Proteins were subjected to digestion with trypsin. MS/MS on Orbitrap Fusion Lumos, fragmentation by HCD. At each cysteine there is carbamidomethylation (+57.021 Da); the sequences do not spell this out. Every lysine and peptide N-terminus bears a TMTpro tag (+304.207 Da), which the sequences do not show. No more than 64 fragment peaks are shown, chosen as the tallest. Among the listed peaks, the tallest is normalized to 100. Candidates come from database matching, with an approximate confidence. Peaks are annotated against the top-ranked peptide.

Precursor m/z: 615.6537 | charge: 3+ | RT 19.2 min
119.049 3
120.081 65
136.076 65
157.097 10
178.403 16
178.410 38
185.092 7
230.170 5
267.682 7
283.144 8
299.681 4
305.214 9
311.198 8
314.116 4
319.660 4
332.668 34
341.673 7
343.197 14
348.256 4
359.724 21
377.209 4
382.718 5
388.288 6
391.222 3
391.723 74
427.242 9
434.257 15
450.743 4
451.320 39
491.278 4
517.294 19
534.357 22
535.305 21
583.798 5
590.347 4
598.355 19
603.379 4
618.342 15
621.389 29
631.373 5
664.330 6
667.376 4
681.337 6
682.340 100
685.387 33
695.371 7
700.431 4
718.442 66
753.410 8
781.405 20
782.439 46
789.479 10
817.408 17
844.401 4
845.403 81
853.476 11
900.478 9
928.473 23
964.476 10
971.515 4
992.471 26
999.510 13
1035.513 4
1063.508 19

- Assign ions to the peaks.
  {"120.081": "immonium F", "136.076": "immonium Y", "157.097": "internal PS-CO", "185.092": "internal PS", "267.682": "y(2)-CH4SO++", "299.681": "y(2)++", "305.214": "whole tag", "311.198": "y(3)-CH4SO++", "343.197": "y(3)++", "359.724": "y(4)-CH4SO++", "382.718": "y(4)-H2O++", "391.723": "y(4)++", "427.242": "y(5)++", "434.257": "b(1)", "451.320": "y(1)", "517.294": "b(2)-H2O", "534.357": "y(2)-CH4SO", "535.305": "b(2)", "598.355": "y(2)", "618.342": "b(3)-CH4SO", "621.389": "y(3)-CH4SO", "664.330": "b(3)-H2O", "667.376": "y(3)-H2O", "682.340": "b(3)", "685.387": "y(3)", "718.442": "y(4)-CH4SO", "781.405": "b(4)-CH4SO", "782.439": "y(4)", "789.479": "y(5)-CH4SO", "817.408": "a(4)", "845.403": "b(4)", "853.476": "y(5)", "928.473": "b(5)-CH4SO", "964.476": "a(5)", "992.471": "b(5)", "999.510": "b(6)-CH4SO", "1035.513": "a(6)", "1063.508": "b(6)"}

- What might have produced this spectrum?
  * ETM[+15.9949]YFAPSM[+15.9949]K (99%)